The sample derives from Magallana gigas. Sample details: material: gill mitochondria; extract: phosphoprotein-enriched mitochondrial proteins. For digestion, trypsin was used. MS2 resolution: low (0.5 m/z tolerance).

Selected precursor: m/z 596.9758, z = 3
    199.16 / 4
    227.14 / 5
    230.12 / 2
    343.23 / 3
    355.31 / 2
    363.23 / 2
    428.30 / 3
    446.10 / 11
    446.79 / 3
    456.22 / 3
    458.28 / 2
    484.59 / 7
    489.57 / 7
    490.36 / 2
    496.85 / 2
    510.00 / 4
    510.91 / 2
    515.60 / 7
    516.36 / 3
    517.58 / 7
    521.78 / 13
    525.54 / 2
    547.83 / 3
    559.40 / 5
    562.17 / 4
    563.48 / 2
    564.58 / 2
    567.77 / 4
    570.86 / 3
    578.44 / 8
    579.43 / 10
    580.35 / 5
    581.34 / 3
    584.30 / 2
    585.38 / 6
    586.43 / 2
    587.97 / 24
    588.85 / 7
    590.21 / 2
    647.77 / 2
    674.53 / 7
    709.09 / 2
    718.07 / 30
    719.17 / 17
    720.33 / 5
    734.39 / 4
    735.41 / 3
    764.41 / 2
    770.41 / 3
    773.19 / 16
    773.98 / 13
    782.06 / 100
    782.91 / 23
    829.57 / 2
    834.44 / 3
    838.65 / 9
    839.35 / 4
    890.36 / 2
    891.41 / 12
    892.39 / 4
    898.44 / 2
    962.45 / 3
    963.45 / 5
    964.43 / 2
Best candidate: ILQSC[Carbamidomethyl]PAKPTDIGSSSK (prob. 0.99)
Modifications: carbamidomethylation on C5 | Chemical formula: C75H129N21O27S | Explained intensity: 47% | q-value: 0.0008 | Neutral mass: 1787.906 Da
Labelled peaks:
* 199.16 = a2
* 227.14 = b2
* 355.31 = b3
* 446.10 = y9 2+
* 521.78 = y15 3+
* 584.30 = b5-H2O
* 674.53 = y13 2+
* 718.07 = y14 2+
* 770.41 = b7
* 773.19 = y15-H2O 2+ or y15-NH3 2+
* 782.06 = y15 2+
* 838.65 = y16 2+
* 891.41 = y9
* 892.39 = y9 isotope
* 898.44 = b8